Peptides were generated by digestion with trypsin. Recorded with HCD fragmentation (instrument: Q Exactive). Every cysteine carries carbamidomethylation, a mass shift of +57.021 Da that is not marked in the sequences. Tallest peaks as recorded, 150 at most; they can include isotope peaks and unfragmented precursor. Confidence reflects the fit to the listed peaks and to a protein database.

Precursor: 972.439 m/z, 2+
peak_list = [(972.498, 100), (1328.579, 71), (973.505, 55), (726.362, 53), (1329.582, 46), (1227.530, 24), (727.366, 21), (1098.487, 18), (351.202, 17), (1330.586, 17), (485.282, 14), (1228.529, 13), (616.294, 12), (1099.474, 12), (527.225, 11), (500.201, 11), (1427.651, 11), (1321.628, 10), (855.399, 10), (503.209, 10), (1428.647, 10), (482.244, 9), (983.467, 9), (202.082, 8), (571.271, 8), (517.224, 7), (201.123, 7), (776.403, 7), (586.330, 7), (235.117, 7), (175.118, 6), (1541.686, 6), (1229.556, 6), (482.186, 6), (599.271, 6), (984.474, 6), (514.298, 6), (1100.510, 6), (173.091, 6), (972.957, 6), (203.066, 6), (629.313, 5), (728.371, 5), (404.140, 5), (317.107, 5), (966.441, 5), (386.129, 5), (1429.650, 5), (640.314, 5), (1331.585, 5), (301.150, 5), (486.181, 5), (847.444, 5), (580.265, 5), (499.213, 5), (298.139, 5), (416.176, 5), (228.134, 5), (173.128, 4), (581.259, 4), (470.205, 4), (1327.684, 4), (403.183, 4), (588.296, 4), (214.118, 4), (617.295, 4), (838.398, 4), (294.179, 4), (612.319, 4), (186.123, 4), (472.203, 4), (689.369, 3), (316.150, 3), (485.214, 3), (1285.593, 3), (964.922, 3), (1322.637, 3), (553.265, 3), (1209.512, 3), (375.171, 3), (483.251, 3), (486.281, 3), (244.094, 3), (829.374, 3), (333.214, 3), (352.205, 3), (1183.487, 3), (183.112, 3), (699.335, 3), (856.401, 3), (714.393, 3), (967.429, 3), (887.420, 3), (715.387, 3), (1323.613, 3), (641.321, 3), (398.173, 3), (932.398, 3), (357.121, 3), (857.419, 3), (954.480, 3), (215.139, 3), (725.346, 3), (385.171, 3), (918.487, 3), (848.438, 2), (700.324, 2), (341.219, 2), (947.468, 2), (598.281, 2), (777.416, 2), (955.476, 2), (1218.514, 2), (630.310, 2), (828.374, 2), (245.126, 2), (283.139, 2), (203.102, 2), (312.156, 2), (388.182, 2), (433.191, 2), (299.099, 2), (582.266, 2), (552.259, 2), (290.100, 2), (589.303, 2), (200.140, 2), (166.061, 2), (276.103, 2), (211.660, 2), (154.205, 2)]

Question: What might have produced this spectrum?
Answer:
  LSDSNVTEDQEPFMGFK | 0.99

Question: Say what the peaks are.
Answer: 173.13 is a(2)+, 183.11 is b(2)-H2O+, 186.12 is internal NV-CO, 201.12 is b(2)+, 202.08 is internal SN, 203.07 is internal SD, 214.12 is internal NV, 244.09 is internal DQ, 245.13 is internal PF, 283.14 is internal SNV-H2O, 290.10 is internal SDS, 294.18 is y(2)+, 298.14 is b(3)-H2O+, 299.10 is internal DSN-H2O, 301.15 is internal SNV, 316.15 is b(3)+, 317.11 is internal DSN, 351.20 is y(3)+, 352.21 is y(3)+ iso1, 385.17 is b(4)-H2O+, 403.18 is b(4)+, 404.14 is internal SDSN, 416.18 is internal DSNV, 433.19 is internal PFMG, 482.24 is y(4)+, 483.25 is y(4)+ iso1, 499.21 is b(5)-H2O+, 500.20 is b(5)-NH3+, 517.22 is b(5)+, 588.30 is a(6)+, 589.30 is a(6)+ iso1, 598.28 is b(6)-H2O+, 599.27 is b(6)-NH3+, 616.29 is b(6)+, 617.30 is b(6)+ iso1, 629.31 is y(5)+, 699.34 is b(7)-H2O+, 700.32 is b(7)-NH3+, 726.36 is y(6)+, 727.37 is y(6)+ iso1, 728.37 is y(6)+ iso2, 828.37 is b(8)-H2O+, 855.40 is y(7)+, 856.40 is y(7)+ iso1, 966.44 is y(8)-NH3+, 983.47 is y(8)+, 984.47 is y(8)+ iso1, 1098.49 is y(9)+, 1209.51 is y(10)-H2O+, 1218.51 is b(11)+, 1227.53 is y(10)+, 1228.53 is y(10)+ iso1, 1328.58 is y(11)+, 1329.58 is y(11)+ iso1, 1330.59 is y(11)+ iso2, 1331.59 is y(11)+ iso3, 1427.65 is y(12)+, 1428.65 is y(12)+ iso1, 1429.65 is y(12)+ iso2, 1541.69 is y(13)+

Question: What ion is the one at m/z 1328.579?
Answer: m/z: 1328.579 | Ion: y(11)+ | Description: the last 11 residues (TEDQEPFMGFK), charge 1+

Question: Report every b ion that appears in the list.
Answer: b2, b3, b4, b5, b6 and b11.

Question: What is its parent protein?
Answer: Myosin IB heavy chain (LOC104243417, A0A1U7XY44, Nicotiana sylvestris), residues 37 to 53.

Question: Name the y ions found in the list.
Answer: y2, y3, y4, y5, y6, y7, y8, y9, y10, y11, y12 and y13.